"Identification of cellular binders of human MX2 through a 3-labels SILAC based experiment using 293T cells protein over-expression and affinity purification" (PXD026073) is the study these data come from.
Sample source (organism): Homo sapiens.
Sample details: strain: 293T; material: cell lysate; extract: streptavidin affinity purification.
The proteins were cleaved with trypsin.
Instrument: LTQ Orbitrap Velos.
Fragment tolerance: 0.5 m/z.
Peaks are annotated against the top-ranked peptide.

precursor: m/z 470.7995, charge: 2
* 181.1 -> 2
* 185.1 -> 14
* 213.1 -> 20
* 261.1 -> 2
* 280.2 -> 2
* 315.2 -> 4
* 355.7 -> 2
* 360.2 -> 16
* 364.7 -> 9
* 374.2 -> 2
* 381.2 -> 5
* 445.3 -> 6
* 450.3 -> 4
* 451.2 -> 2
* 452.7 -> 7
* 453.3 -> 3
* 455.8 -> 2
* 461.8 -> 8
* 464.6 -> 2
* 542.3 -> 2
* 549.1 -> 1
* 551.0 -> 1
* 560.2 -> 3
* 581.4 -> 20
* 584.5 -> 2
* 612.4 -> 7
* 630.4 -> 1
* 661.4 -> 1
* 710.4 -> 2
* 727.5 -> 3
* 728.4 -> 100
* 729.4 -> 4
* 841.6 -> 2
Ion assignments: 181.1 y1, 280.2 y2, 381.2 y3, 581.4 y5, 728.4 y6, 364.7 y6++, 841.6 y7, 213.1 b2, 360.2 b3, 560.2 b5, 661.4 b6, 450.3 y4-H2O, 710.4 y6-H2O, 542.3 b5-H2O, 185.1 a2, 445.3 a4, 461.8 precursor-H2O++, 729.4 y6 iso1
Proposed peptide: VLFLSTVR(+6.02) - 0.99
Calculated mass: 939.5849 Da
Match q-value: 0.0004
Taxon: Homo sapiens
Order not fixed by the main ion series: L4-S5